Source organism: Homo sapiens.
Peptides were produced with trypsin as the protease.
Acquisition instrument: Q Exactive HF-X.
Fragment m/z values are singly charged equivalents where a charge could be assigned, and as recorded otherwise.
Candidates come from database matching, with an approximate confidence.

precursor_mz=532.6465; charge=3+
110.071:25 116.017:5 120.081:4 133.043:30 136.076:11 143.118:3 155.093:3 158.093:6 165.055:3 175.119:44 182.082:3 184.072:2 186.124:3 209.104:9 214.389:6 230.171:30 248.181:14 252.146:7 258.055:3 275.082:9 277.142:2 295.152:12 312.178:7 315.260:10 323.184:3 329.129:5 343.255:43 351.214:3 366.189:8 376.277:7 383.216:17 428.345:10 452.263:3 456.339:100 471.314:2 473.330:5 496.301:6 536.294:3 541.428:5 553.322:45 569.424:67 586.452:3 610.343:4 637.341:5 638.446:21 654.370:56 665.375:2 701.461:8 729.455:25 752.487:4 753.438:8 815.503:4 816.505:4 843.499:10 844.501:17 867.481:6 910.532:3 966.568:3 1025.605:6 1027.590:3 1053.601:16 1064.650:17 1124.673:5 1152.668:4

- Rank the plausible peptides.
  [TMT6plex]-LIIC[Carbamidomethyl]NVTGIAHR 99%

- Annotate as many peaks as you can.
  456.34 b2; 569.42 b3; 654.37 y6; 553.32 y5; 175.12 y1; 343.26 b1; 133.04 Imm-C(cam); 230.17 intact tag; 110.07 Imm-H; 729.46 b4; 383.22 y3; 295.15 y2-NH3; 428.35 a2; 843.50 b5; 315.26 a1; 209.10 internal AH; 275.08 internal C[Carbamidomethyl]N; 701.46 a4; 753.44 y7; 366.19 y3-NH3; 312.18 y2; 496.30 y4; 1025.61 b7-H2O; 867.48 y8; 158.09 y1-NH3; 637.34 y6-NH3; 541.43 a3; 815.50 a5; 536.29 y5-NH3

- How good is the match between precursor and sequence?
  The theoretical m/z is 532.6466, which gives an error of -0.2 ppm.